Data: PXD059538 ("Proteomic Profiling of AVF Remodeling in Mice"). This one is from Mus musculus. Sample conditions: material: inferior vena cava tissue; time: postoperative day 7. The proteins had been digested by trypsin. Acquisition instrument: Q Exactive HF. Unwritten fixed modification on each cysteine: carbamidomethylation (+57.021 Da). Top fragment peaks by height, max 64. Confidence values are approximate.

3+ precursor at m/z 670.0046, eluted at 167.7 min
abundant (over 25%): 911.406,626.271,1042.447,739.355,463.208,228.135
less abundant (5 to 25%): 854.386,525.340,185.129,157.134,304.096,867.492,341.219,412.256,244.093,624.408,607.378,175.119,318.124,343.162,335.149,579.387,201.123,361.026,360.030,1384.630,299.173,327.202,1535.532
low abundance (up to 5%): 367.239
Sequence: ALLNLVQDVMGDLYQCR
Est. probability: 0.99
Mods: only the fixed ones
Monoisotopic mass: 2006.9918 Da
Precursor mass error: +0.1 ppm
Explained intensity: 93%
Bond coverage: 13 of 16
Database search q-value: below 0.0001
Neutral mass: 2006.992 Da
Labelled peaks: a2 157.13; y1 175.12; b2 185.13; int. LN 228.14; int. QD 244.09; int. MGD 304.10; y2-NH3 318.12; int. NLV 327.20; y2 335.15; int. LLN 341.22; int. VQD 343.16; b4 412.26; y3 463.21; b5 525.34; b6-NH3 607.38; b6 624.41; y4 626.27; y5 739.36; y6 854.39; b8 867.49; y7 911.41; y8 1042.45